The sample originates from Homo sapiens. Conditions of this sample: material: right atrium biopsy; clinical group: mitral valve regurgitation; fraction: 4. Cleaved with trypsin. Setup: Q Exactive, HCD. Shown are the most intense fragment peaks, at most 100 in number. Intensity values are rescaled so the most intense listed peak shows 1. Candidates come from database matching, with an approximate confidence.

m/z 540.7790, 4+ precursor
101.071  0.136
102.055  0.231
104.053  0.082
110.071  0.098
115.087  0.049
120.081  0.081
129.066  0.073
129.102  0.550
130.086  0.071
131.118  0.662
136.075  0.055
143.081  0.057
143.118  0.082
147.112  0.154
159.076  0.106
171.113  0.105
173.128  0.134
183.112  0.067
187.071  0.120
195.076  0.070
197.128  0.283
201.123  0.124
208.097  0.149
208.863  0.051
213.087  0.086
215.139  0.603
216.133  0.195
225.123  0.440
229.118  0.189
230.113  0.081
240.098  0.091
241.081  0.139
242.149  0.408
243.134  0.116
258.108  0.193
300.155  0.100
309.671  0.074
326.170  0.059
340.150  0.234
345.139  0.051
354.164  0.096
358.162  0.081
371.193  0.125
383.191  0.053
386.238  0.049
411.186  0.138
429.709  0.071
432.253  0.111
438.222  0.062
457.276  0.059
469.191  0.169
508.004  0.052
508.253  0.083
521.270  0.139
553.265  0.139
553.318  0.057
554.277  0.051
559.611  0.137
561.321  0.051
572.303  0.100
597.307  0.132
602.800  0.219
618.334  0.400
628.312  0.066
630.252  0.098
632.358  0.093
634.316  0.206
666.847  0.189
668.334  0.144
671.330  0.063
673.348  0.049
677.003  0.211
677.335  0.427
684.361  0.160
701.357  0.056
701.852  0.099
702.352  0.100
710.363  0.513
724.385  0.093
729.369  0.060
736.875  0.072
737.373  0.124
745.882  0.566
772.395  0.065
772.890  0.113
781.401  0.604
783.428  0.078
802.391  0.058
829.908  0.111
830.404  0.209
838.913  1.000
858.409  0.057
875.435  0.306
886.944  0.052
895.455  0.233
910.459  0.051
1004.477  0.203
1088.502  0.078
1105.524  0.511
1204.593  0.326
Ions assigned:
m/z 838.913: y14++
m/z 781.401: y13++
m/z 215.139: internal-EL-CO
m/z 745.882: y12++
m/z 129.102: y1-H2O+
m/z 710.363: y11++
m/z 1105.524: y8+
m/z 225.123: b2-NH3+
m/z 242.149: b2+
m/z 618.334: y4+
m/z 1204.593: y9+
m/z 875.435: y6+
m/z 340.150: internal-ELD-H2O
m/z 895.455: y15++
m/z 102.055: immonium E
m/z 602.800: y9++
m/z 830.404: y14-NH3++
m/z 1004.477: y7+
m/z 216.133: internal-SK
m/z 258.108: internal-QE
m/z 229.118: internal-LD
m/z 666.847: y10++
m/z 147.112: y1+
m/z 553.265: y8++
m/z 521.270: y13+++
m/z 559.611: y14+++
m/z 101.071: immonium Q
m/z 173.128: internal-VT-CO
m/z 597.307: y15+++
m/z 371.193: b3+
m/z 737.373: y12-NH3++
m/z 201.123: internal-VT
m/z 187.071: internal-DA
m/z 243.134: internal-EL
m/z 772.890: y13-NH3++
m/z 432.253: y3+
m/z 829.908: y14-H2O++
m/z 159.076: internal-AS
m/z 702.352: y11-NH3++ iso1
m/z 300.155: internal-LDA
m/z 701.852: y11-NH3++
m/z 354.164: b3-NH3+
m/z 240.098: internal-QE-H2O
m/z 230.113: internal-AAS
m/z 358.162: internal-ELD
m/z 1088.502: y8-NH3+
m/z 309.671: y4++
m/z 736.875: y12-H2O++
m/z 429.709: y6-NH3++
m/z 130.086: y1-NH3+
m/z 183.112: internal-VT-H2O
m/z 772.395: y13-H2O++
m/z 438.222: y6++
m/z 729.369: y5-H2O+
m/z 143.081: internal-AA
m/z 858.409: y6-NH3+
m/z 701.357: y11-H2O++
m/z 886.944: y15-NH3++
m/z 345.139: internal-DAAS
m/z 115.087: internal-AA-CO
m/z 386.238: internal-ASKV
Proposed peptide: LQELDAASKVTEQEWREK (confidence 99%)
PTMs: none; Matched intensity: 72%; Bond coverage: 14 of 17; Protein: Clathrin light chain B (CLTB, P09497); Protein positions: 114-131; Neutral mass: 2159.087 Da